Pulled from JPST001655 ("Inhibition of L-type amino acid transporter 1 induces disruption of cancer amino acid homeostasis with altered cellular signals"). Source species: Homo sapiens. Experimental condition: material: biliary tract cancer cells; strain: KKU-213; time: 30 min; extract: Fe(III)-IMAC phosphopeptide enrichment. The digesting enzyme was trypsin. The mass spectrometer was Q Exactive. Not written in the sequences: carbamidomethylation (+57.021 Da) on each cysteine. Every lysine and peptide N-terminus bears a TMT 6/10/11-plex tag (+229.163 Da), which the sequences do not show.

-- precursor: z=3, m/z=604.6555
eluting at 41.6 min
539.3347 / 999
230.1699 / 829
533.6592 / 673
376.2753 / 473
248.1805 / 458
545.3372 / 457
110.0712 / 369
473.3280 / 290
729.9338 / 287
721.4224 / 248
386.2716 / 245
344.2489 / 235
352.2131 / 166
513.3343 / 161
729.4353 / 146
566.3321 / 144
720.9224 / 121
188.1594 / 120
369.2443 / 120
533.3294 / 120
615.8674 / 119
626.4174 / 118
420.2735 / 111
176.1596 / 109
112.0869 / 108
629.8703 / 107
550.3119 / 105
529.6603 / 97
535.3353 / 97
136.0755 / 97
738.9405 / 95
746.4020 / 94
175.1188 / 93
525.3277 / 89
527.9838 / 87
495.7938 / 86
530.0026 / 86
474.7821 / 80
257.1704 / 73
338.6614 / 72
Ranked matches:
1. RVPGS[Phospho]S[Phospho]GRLHK: confident
Chemical formula: C66[13C]8H130N22[15N]2O24P2
Calculated monoisotopic mass: 1810.9374 Da
Mass error: +4.0 ppm
Bond coverage: 5 of 10
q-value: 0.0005
Protein match: Serine/threonine-protein kinase OSR1 (OXSR1, O95747)
Protein positions: 320-330
Protein's organism: Homo sapiens
Measured neutral mass: 1810.945 Da
Ions assigned:
  230.1699 tag ion
  376.2753 y1
  110.0712 immonium H
  386.2716 b1
  513.3343 y2
  626.4174 y3
  420.2735 y5^2+
  112.0869 immonium R-NH3
  257.1704 y2^2+